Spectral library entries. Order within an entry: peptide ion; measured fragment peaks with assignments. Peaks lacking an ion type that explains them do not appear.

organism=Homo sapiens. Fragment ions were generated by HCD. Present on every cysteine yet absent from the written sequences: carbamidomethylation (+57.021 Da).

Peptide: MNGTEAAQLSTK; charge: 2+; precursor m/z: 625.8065
[
129.103	16 <y1-H2O>;
130.087	9 <y1-NH3>;
147.113	17 <y1>;
172.072	5 <NG internal>;
200.103	8 <AQ internal>;
218.096	9 <a2>;
229.065	25 <b2-NH3>;
246.091	47 <b2>;
248.161	17 <y2>;
271.140	10 <AAQ internal>;
285.100	11 <b3-H2O>;
286.085	9 <b3-NH3>;
303.112	16 <b3>;
313.189	4 <AQL internal>;
335.193	45 <y3>;
386.150	9 <b4-H2O>;
387.135	4 <b4-NH3>;
404.160	4 <b4>;
448.277	40 <y4>;
494.259	4 <y10-H2O²⁺>;
551.282	12 <y11-H2O²⁺>;
559.312	11 <y5-NH3>;
576.335	30 <y5>;
616.800	16 <p-H2O²⁺>;
647.373	68 <y6>;
718.410	97 <y7>;
829.447	15 <y8-H2O>;
847.453	90 <y8>;
948.496	35 <y9>;
987.509	9 <y10-H2O>;
1005.522	100 <y10>;
1102.539	5 <y11-NH3>;
1119.572	31 <y11>
]
Match probability: 99%